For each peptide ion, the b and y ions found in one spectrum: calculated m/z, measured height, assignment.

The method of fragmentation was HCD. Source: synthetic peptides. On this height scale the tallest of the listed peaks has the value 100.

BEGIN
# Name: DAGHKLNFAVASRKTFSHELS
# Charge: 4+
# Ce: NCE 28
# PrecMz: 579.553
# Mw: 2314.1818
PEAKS
[106.050:25] = y1
[187.071:25] = b2
[219.134:25] = y2
[442.225:12] = b8^2
[477.743:38] = b9^2
[478.256:25] = y13^3
[527.277:38] = b10^2
[565.293:12] = y15^3
[631.828:50] = y11^2
[656.678:38] = b18^3
[681.362:100] = y12^2
[691.373:12] = y18^3
[699.692:75] = b19^3
[710.380:50] = y19^3
[716.881:50] = y13^2
[737.387:12] = b20^3
END

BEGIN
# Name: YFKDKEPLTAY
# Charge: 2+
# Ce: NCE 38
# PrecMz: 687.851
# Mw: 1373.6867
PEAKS
[182.081:100] = y1
[253.118:40] = y2
[311.139:16] = b2
[354.166:9] = y3
[406.203:4] = b6^2
[439.234:5] = b3
[454.729:10] = b7^2
[467.250:1] = y4
[511.271:2] = b8^2
[532.785:4] = y9^2
[554.261:22] = b4
[564.303:20] = y5
[597.314:4] = b10^2
[682.356:9] = b5
[811.398:21] = b6
[821.440:5] = y7
[908.451:2] = b7
[936.467:4] = y8
[1021.535:5] = b8
[1064.562:7] = y9
[1122.583:1] = b9
END

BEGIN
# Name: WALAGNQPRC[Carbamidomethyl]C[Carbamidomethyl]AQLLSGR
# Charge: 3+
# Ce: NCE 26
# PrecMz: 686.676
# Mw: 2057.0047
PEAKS
[175.119:5] = y1
[258.124:49] = b2
[319.172:2] = y3
[371.208:15] = b3
[432.257:3] = y4
[442.245:3] = b4
[545.341:4] = y5
[659.329:22] = y11^2
[723.359:6] = y12^2
[741.368:2] = b7
[780.380:6] = y13^2
[808.891:58] = y14^2
[844.409:85] = y15^2
[900.951:100] = y16^2
[904.467:2] = y8
[936.470:50] = y17^2
[942.454:2] = b17^2
END

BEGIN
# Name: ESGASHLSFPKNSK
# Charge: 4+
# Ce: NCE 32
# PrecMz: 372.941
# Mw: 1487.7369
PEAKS
[147.113:15] = y1
[234.145:16] = y2
[287.171:43] = y5^2
[348.188:43] = y3
[353.198:30] = y9^3
[360.706:10] = y6^2
[382.208:31] = y10^3
[404.222:6] = y7^2
[405.888:11] = y11^3
[424.895:25] = y12^3
[460.764:15] = y8^2
[476.283:21] = y4
[529.293:25] = y9^2
[572.809:21] = y10^2
[573.336:100] = y5
[608.328:7] = y11^2
[636.838:10] = y12^2
[720.404:15] = y6
[807.436:30] = y7
[920.520:23] = y8
END

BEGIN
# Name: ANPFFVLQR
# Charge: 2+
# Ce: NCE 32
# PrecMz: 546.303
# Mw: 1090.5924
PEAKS
[175.119:9] = y1
[186.087:26] = b2
[283.140:3] = b3
[303.178:8] = y2
[405.237:1] = y6^2
[416.262:24] = y3
[430.208:1] = b4
[453.763:83] = y7^2
[515.330:35] = y4
[662.398:100] = y5
[809.467:41] = y6
[906.520:59] = y7
END

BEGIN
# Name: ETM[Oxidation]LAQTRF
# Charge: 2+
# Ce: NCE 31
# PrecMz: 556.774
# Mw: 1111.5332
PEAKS
[166.086:3] = y1
[231.098:5] = b2
[322.187:9] = y2
[378.133:12] = b3
[423.235:27] = y3
[441.729:11] = y7^2
[491.217:2] = b4
[492.253:4] = y8^2
[551.294:62] = y4
[562.254:1] = b5
[622.331:100] = y5
[735.415:49] = y6
[882.450:12] = y7
END

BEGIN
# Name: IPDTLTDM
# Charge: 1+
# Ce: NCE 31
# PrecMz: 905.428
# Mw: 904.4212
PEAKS
[150.058:4] = y1
[211.144:23] = b2
[265.085:6] = y2
[326.171:14] = b3
[366.133:11] = y3
[427.219:100] = b4
[540.303:27] = b5
[580.265:3] = y5
[756.377:29] = b7
[792.344:37] = y7
END

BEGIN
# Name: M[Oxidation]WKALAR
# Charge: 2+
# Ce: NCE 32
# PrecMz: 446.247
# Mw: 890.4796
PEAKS
[175.119:17] = y1
[246.156:9] = y2
[279.690:8] = y5^2
[334.122:6] = b2
[359.240:17] = y3
[372.729:9] = y6^2
[430.277:97] = y4
[462.217:1] = b3
[533.254:2] = b4
[558.372:100] = y5
[717.375:1] = b6
[744.452:15] = y6
END

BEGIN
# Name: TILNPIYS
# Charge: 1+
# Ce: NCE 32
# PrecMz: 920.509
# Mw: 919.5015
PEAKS
[215.139:73] = b2
[269.113:50] = y2
[328.223:31] = b3
[382.197:5] = y3
[442.266:36] = b4
[479.250:100] = y4
[539.319:33] = b5
[593.293:10] = y5
[652.403:13] = b6
[815.466:3] = b7
END